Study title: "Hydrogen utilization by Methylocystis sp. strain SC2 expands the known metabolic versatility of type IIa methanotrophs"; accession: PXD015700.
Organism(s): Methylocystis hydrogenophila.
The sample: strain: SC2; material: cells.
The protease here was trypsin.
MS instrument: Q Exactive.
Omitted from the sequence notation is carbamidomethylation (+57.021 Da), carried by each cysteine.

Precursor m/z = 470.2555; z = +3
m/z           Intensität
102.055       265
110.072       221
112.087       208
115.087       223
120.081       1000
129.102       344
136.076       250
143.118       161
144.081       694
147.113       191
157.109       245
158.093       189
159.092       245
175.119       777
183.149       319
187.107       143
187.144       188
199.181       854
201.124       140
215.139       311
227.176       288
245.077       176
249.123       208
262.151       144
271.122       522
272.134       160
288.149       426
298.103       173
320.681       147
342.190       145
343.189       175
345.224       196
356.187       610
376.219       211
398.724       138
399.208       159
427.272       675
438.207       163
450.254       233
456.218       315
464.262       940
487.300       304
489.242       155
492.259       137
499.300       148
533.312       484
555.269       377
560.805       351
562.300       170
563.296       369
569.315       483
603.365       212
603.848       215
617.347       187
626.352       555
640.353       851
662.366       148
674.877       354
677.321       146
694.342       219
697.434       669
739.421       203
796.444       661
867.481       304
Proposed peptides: {"ILEDAAGVAGLHSR": "firm"}
Modified residues: none
Molecular formula: C60H101N19O20
Error: -1.7 ppm
Order not fixed by the main ion series: E3-A5, G10-L11
Peaks accounted for:
imm E: 102.055
imm H: 110.072
imm R-NH3: 112.087
y1-H2O: 157.109
y1-NH3: 158.093
y1: 175.119
a2: 199.181
b2: 227.176
y2: 262.151
y6^2: 320.681
y8^2: 398.724
y3: 399.208
y5: 569.315
y6: 640.353
y7: 739.421
y8: 796.444
y9: 867.481